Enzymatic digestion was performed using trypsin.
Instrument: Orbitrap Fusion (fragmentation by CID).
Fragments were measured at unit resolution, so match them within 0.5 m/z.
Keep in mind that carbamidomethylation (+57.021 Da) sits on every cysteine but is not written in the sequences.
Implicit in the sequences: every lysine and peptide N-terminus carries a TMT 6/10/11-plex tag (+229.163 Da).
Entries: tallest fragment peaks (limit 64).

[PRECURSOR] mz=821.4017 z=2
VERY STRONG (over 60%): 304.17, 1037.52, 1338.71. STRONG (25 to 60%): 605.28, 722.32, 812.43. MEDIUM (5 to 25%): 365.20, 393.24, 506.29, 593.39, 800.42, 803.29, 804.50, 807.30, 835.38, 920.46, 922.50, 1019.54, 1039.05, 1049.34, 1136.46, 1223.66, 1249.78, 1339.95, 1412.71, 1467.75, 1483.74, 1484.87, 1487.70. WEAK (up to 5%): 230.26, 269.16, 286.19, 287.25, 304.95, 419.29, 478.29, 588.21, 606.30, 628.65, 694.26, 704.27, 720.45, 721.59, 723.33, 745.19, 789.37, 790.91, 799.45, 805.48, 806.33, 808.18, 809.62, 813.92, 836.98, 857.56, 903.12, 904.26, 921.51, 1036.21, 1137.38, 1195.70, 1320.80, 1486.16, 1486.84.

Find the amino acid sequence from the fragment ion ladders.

The precursor, m/z 821.4017 with charge state 2+, has neutral mass 1640.789 Da.

Series: y; read from: C-terminus; start: water plus a proton (19.018):
y2 304.17: +285.15 = a gap consistent with E + R, or V + W
y3 419.29: +115.12 = D
y4 605.28: +185.99 = W
y6 807.30: +202.02 = a gap consistent with A + M, or D + S, or T + T
y7 920.46: +113.16 = L/I
y8 1049.34: +128.88 = E
y9 1136.46: +87.12 = S
MH+ minus the last y ion: 505.34 = a gap consistent with E + F, or E + M(+15.99), or L/I + Y, after taking off the terminal +229.16

b-ion series, N-terminus onward, starting at 1.007 (a proton):
b1 393.24: +392.23 = Y with the terminal +229.16
b2 506.29: +113.05 = L/I
b3 593.39: +87.10 = S
b4 722.32: +128.93 = E
b5 835.38: +113.06 = L/I
b6 922.50: +87.12 = S
b7 1037.52: +115.02 = D
b8 1223.66: +186.14 = W
b9 1338.71: +115.05 = D
b10 1467.75: +129.04 = E
The whole peptide (MH+ - H2O) lies 156.04 above the last b ion, matching R

YLSEISDWDER is the matched peptide, and its calculated mass is 1640.789 Da. These steps cannot tell L from I.

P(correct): 0.99
Interpreted peaks:
286.19	y(2)-H2O+
304.17	y(2)+
365.20	a(1)+
393.24	b(1)+
419.29	y(3)+
478.29	a(2)+
506.29	b(2)+
588.21	y(4)-NH3+
593.39	b(3)+
605.28	y(4)+
606.30	y(4)+ iso1
694.26	a(4)+
704.27	b(4)-H2O+
722.32	b(4)+
723.33	b(4)+ iso1
789.37	y(6)-H2O+
807.30	y(6)+
808.18	y(6)+ iso1
812.43	precursor-H2O++
835.38	b(5)+
920.46	y(7)+
921.51	y(7)+ iso1
922.50	b(6)+
1019.54	b(7)-H2O+
1037.52	b(7)+
1049.34	y(8)+
1136.46	y(9)+
1137.38	y(9)+ iso1
1223.66	b(8)+
1338.71	b(9)+
1467.75	b(10)+